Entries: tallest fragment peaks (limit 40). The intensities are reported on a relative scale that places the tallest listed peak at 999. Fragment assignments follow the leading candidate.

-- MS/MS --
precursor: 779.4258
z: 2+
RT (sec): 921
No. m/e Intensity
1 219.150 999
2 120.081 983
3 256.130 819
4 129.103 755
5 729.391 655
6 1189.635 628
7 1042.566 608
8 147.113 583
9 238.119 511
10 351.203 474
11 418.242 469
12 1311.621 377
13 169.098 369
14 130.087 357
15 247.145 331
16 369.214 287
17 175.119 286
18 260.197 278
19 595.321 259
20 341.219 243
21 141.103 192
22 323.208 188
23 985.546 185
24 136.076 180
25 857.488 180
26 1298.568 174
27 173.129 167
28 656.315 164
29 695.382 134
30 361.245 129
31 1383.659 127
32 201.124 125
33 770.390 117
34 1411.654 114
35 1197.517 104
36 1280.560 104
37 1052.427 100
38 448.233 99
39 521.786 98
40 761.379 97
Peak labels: 175.119 -> y1 +R, 418.242 -> y4 +TAA, 729.391 -> y7 +PVD, 857.488 -> y8 +K, 985.546 -> y10 +GA, 1042.566 -> y11 +G, 521.786 -> y11 2+, 1189.635 -> y12 +F, 595.321 -> y12 2+, 695.382 -> y14 2+ +SI, 169.098 -> b2 +[Delta:H(2)C(2)]-AA, 256.130 -> b3 +S, 369.214 -> b4 +I, 238.119 -> b3-H2O, 351.203 -> b4-H2O, 141.103 -> a2, 341.219 -> a4, 173.129 -> internal SI-CO, 201.124 -> internal SI, 120.081 -> F immonium
Ranked matches:
- [Delta:H(2)C(2)]-AASIFGGAKPVDTAAR	probable
Monoisotopic mass: 1556.8311 Da | Explained intensity: 59% | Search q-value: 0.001 | Protein match: Eukaryotic translation initiation factor 4B (EIF4B, P23588) | Observed mass: 1556.837 Da

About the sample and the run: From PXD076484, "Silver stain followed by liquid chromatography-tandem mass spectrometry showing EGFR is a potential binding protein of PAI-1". Sample organism: Homo sapiens. Sample details: strain: Panc-1; material: pancreatic ductal adenocarcinoma cells; treatment: pull-down with bait Flag-PAI-1; extract: anti-Flag immunoprecipitate. The protease used was trypsin. Instrument: Q Exactive Plus; fragmentation: HCD.